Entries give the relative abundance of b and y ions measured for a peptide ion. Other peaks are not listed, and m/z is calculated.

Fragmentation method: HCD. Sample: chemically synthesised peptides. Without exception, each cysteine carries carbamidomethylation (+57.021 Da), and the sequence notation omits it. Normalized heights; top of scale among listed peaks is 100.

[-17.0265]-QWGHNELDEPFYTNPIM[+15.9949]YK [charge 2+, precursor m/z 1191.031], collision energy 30
147.113 6 y(1)
310.176 23 y(2)
457.212 38 y(3)
492.199 39 b(4)
570.296 5 y(4)
595.249 1 b(10)^2
606.242 51 b(5)
667.348 69 y(5)
668.783 3 b(11)^2
735.284 69 b(6)
750.315 4 b(12)^2
781.391 20 y(6)
800.839 5 b(13)^2
848.369 38 b(7)
882.439 19 y(7)
906.387 2 b(15)^2
963.396 74 b(8)
1013.964 8 y(16)^2
1042.475 6 y(17)^2
1045.502 15 y(8)
1092.438 100 b(9)
1189.491 4 b(10)
1192.571 3 y(9)
1289.623 55 y(10)
1336.559 18 b(11)
1418.666 23 y(11)
1499.623 12 b(12)
1533.693 16 y(12)
1600.670 7 b(13)
1646.777 9 y(13)
1714.713 22 b(14)
1775.820 4 y(14)
1889.863 4 y(15)
1924.850 4 b(16)

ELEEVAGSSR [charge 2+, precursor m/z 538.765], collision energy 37
175.119 12 y(1)
243.134 17 b(2)
262.151 5 y(2)
349.183 6 y(3)
372.177 8 b(3)
406.204 50 y(4)
477.242 100 y(5)
501.219 1 b(4)
576.310 55 y(6)
705.353 44 y(7)
834.395 52 y(8)

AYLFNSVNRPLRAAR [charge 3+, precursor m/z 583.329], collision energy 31
175.119 11 y(1)
235.108 89 b(2)
348.192 22 b(3)
570.341 22 y(10)^2
627.363 44 y(11)^2
700.897 100 y(12)^2
757.439 78 y(13)^2